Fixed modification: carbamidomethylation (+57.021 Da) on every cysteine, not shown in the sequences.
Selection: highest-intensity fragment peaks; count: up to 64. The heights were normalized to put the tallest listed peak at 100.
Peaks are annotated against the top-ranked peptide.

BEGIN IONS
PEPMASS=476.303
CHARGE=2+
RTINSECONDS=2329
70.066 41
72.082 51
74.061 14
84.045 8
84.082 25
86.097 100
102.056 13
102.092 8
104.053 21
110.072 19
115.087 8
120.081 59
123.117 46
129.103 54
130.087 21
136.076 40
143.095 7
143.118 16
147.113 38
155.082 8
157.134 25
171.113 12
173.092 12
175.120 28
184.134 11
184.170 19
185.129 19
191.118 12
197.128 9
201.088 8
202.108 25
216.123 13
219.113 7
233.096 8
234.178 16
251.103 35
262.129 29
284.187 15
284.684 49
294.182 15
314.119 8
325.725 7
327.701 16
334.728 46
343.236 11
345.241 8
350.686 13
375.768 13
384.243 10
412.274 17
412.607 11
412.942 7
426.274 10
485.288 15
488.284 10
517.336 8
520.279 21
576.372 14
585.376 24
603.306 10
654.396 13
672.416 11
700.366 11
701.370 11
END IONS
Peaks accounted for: y1 +K (147.113), y5 (517.336), y6 +H (654.396), y6^2 (327.701), y7^2 +I (384.243), b2 +AL (185.129), y1-18 (129.103), y1-17 (130.087), a2 (157.134), imm(V) (72.082), imm(K-17) (84.082), imm(L/I) (86.097), imm(H) (110.072)
Matches:
#1 ALIHLSAVK [99%]
Molecular formula: C44H78N12O11 | Calculated monoisotopic mass: 950.5913 Da | Intensity explained: 31% | Cleavages seen: 4 of 8 | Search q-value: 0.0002 | Organism: Ectocarpus siliculosus | Observed mass: 950.591 Da

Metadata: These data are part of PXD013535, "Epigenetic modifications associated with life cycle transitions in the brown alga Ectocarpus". The sample was taken from Ectocarpus siliculosus. The sample: strain: Ec32; material: histones from isolated nuclei; extract: acid-extracted histones, SDS-PAGE gel band, protease digest. Digestion enzyme: trypsin. Spectra were recorded on Q Exactive HF-X using HCD fragmentation.